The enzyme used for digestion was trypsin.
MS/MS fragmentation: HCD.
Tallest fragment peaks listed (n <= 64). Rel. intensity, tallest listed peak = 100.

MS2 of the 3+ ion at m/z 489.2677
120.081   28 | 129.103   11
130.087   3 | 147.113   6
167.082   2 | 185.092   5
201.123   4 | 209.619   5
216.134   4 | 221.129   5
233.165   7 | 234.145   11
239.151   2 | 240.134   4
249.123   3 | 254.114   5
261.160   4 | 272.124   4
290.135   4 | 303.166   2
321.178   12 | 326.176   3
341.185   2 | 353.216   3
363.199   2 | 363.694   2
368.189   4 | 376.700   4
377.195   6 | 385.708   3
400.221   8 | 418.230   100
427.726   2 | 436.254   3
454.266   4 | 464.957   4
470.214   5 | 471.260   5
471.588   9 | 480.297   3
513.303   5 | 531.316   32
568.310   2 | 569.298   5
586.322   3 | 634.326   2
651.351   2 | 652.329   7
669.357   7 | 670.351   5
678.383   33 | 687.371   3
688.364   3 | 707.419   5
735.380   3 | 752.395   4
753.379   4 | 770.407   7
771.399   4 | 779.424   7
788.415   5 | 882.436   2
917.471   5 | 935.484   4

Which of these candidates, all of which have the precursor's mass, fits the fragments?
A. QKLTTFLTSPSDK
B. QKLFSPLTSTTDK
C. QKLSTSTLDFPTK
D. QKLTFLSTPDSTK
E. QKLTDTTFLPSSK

Option: E; peptide: QKLTDTTFLPSSK.

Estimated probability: 0.99
Ion assignments: 120.081: imm(F); 129.103: y1-H2O; 130.087: y1-NH3; 147.113: y1; 167.082: internal PS-H2O; 185.092: internal PS; 209.619: y4^2; 216.134: y2-H2O; 221.129: internal TF-CO; 233.165: internal FL-CO; 234.145: y2; 239.151: b2-H2O; 240.134: b2-NH3; 249.123: internal TF; 254.114: internal PSS-H2O; 261.160: internal FL; 272.124: internal PSS; 303.166: y3-H2O; 321.178: y3; 353.216: b3-NH3; 385.708: b7-H2O^2; 400.221: y4-H2O; 418.230: y4; 454.266: b4-NH3; 513.303: y5-H2O; 531.316: y5; 568.310: b5-H2O; 569.298: b5-NH3; 586.322: b5; 678.383: y6; 687.371: b6; 770.407: b7-H2O; 771.399: b7-NH3; 779.424: y7; 788.415: b7; 917.471: b8-H2O; 935.484: b8